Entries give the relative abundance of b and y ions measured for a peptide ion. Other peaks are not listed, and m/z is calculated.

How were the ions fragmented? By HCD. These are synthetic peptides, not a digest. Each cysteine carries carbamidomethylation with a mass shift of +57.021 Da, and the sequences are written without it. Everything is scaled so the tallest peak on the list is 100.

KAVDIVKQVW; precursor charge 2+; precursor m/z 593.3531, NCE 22
peak 200.139 / 8 <b2>
peak 205.097 / 29 <y1>
peak 299.208 / 9 <b3>
peak 304.166 / 23 <y2>
peak 414.235 / 13 <b4>
peak 432.224 / 5 <y3>
peak 441.774 / 6 <b8 2+>
peak 491.308 / 100 <b9 2+>
peak 527.319 / 16 <b5>
peak 560.319 / 14 <y4>
peak 626.387 / 26 <b6>
peak 659.388 / 13 <y5>
peak 754.482 / 13 <b7>
peak 772.472 / 14 <y6>
peak 882.541 / 16 <b8>
peak 887.499 / 13 <y7>
peak 981.609 / 22 <b9>
peak 986.567 / 10 <y8>
peak 1057.604 / 16 <y9>

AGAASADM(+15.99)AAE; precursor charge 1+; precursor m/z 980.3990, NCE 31
peak 200.103 / 39 <b3>
peak 271.140 / 58 <b4>
peak 358.172 / 46 <b5>
peak 429.209 / 21 <b6>
peak 437.170 / 60 <y4>
peak 544.236 / 89 <b7>
peak 552.197 / 42 <y5>
peak 691.272 / 99 <b8>
peak 710.266 / 32 <y7>
peak 762.309 / 100 <b9>
peak 833.346 / 38 <b10>

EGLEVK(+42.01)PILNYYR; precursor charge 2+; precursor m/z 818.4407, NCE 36
peak 175.119 / 7 <y1>
peak 187.071 / 10 <b2>
peak 300.155 / 12 <b3>
peak 338.182 / 3 <y2>
peak 429.198 / 8 <b4>
peak 469.758 / 2 <y7 2+>
peak 501.246 / 3 <y3>
peak 528.266 / 2 <b5>
peak 554.811 / 2 <y8 2+>
peak 615.289 / 7 <y4>
peak 728.373 / 8 <y5>
peak 841.457 / 4 <y6>
peak 938.509 / 100 <y7>
peak 1108.615 / 30 <y8>
peak 1207.683 / 15 <y9>
peak 1336.726 / 6 <y10>

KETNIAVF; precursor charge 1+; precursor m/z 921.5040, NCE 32
peak 258.145 / 21 <b2>
peak 359.193 / 29 <b3>
peak 473.235 / 28 <b4>
peak 586.320 / 89 <b5>
peak 657.357 / 95 <b6>
peak 756.425 / 100 <b7>

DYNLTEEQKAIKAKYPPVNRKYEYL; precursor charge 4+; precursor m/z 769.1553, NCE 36
peak 132.102 / 9 <y1>
peak 279.098 / 50 <b2>
peak 295.165 / 14 <y2>
peak 393.140 / 38 <b3>
peak 493.259 / 6 <y7 2+>
peak 502.260 / 3 <b13 3+>
peak 506.225 / 5 <b4>
peak 591.319 / 12 <y9 2+>
peak 607.272 / 2 <b5>
peak 639.846 / 100 <y10 2+>
peak 694.402 / 4 <y17 3+>
peak 715.366 / 2 <y5>
peak 721.377 / 10 <y11 2+>
peak 737.088 / 2 <y18 3+>
peak 780.102 / 3 <y19 3+>
peak 785.425 / 4 <y12 2+>
peak 820.943 / 5 <y13 2+>
peak 823.116 / 4 <y20 3+>
peak 856.799 / 10 <y21 3+>
peak 871.467 / 2 <y6>
peak 884.991 / 4 <y14 2+>
peak 894.494 / 5 <y22 3+>
peak 941.533 / 3 <y15 2+>
peak 977.051 / 5 <y16 2+>
peak 985.510 / 7 <y7>
peak 1041.099 / 5 <y17 2+>
peak 1084.579 / 3 <y8>
peak 1169.650 / 2 <y19 2+>
peak 1181.631 / 22 <y9>
peak 1234.171 / 2 <y20 2+>
peak 1278.684 / 37 <y10>
peak 1284.695 / 3 <y21 2+>
peak 1441.747 / 4 <y11>

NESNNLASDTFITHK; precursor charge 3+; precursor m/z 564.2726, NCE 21
peak 244.093 / 25 <b2>
peak 331.125 / 1 <b3>
peak 373.713 / 2 <y6 2+>
peak 385.219 / 2 <y3>
peak 431.227 / 2 <y7 2+>
peak 474.743 / 6 <y8 2+>
peak 498.303 / 2 <y4>
peak 510.261 / 13 <y9 2+>
peak 559.211 / 6 <b5>
peak 566.803 / 4 <y10 2+>
peak 623.825 / 4 <y11 2+>
peak 645.372 / 4 <y5>
peak 672.295 / 4 <b6>
peak 680.846 / 11 <y12 2+>
peak 724.362 / 100 <y13 2+>
peak 743.332 / 2 <b7>
peak 746.420 / 4 <y6>
peak 788.884 / 9 <y14 2+>
peak 861.446 / 4 <y7>
peak 948.479 / 8 <y8>
peak 1019.516 / 6 <y9>

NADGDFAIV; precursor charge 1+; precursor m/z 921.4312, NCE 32
peak 186.087 / 99 <b2>
peak 231.170 / 20 <y2>
peak 301.114 / 30 <b3>
peak 358.136 / 19 <b4>
peak 473.163 / 93 <b5>
peak 564.303 / 4 <y5>
peak 620.231 / 54 <b6>
peak 691.268 / 100 <b7>
peak 804.352 / 18 <b8>

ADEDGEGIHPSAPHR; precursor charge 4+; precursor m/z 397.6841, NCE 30
peak 175.119 / 14 <y1>
peak 187.071 / 29 <b2>
peak 205.119 / 5 <y3 2+>
peak 267.809 / 2 <y7 3+>
peak 312.178 / 4 <y2>
peak 332.680 / 17 <y6 2+>
peak 401.209 / 26 <y7 2+>
peak 409.231 / 17 <y3>
peak 480.268 / 6 <y4>
peak 486.262 / 26 <y9 2+>
peak 550.783 / 6 <y10 2+>
peak 567.300 / 17 <y5>
peak 579.294 / 20 <y11 2+>
peak 636.808 / 13 <y12 2+>
peak 664.353 / 100 <y6>
peak 801.411 / 10 <y7>

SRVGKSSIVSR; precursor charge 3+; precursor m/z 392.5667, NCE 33
peak 175.119 / 37 <y1>
peak 237.655 / 3 <y4 2+>
peak 244.140 / 17 <b2>
peak 262.151 / 35 <y2>
peak 264.666 / 3 <b5 2+>
peak 308.182 / 16 <b6 2+>
peak 343.209 / 12 <b3>
peak 351.698 / 6 <b7 2+>
peak 361.219 / 100 <y3>
peak 400.230 / 27 <b4>
peak 474.303 / 39 <y4>
peak 528.325 / 39 <b5>
peak 561.336 / 44 <y5>
peak 615.357 / 5 <b6>
peak 648.367 / 23 <y6>
peak 702.389 / 5 <b7>
peak 815.473 / 2 <b8>

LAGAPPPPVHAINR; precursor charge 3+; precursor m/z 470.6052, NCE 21
peak 185.128 / 6 <b2>
peak 242.150 / 9 <b3>
peak 313.187 / 12 <b4>
peak 452.262 / 6 <y8 2+>
peak 500.788 / 8 <y9 2+>
peak 549.314 / 100 <y10 2+>
peak 613.344 / 12 <y12 2+>
peak 648.862 / 4 <y13 2+>
peak 903.516 / 2 <y8>